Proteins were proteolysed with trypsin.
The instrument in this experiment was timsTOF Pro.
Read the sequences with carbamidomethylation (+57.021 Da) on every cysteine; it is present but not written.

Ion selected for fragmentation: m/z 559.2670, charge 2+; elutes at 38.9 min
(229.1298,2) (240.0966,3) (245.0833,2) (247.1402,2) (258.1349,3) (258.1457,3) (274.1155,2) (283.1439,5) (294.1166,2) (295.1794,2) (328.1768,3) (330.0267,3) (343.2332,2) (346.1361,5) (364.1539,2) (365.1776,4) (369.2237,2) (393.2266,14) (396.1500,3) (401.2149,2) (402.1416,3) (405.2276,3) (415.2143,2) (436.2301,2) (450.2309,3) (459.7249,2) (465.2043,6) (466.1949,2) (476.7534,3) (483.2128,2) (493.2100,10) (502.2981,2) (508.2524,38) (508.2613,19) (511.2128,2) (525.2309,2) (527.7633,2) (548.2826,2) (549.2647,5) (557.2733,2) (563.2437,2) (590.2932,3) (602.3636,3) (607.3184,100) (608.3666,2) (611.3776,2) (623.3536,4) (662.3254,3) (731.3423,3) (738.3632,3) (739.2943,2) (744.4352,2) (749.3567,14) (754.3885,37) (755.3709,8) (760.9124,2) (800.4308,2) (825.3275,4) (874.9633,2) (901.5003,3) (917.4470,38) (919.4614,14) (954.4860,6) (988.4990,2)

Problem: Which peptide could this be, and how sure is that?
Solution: {"EAYFVDFAR": 0.99}

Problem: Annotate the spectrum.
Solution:
* 229.13 = y2-NH3+
* 346.14 = b3-H2O+
* 364.15 = b3+
* 393.23 = y3+
* 450.23 = y7-H2O++
* 493.21 = b4-H2O+
* 508.25 = y4+
* 511.21 = b4+
* 525.23 = internal-YFVD
* 590.29 = y5-NH3+
* 607.32 = y5+
* 754.39 = y6+
* 917.45 = y7+
* 988.50 = y8+

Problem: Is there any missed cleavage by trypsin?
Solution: None.

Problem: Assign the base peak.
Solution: Ion y5+ is the peak at m/z 607.3184: the last 5 residues (VDFAR), charge 1+.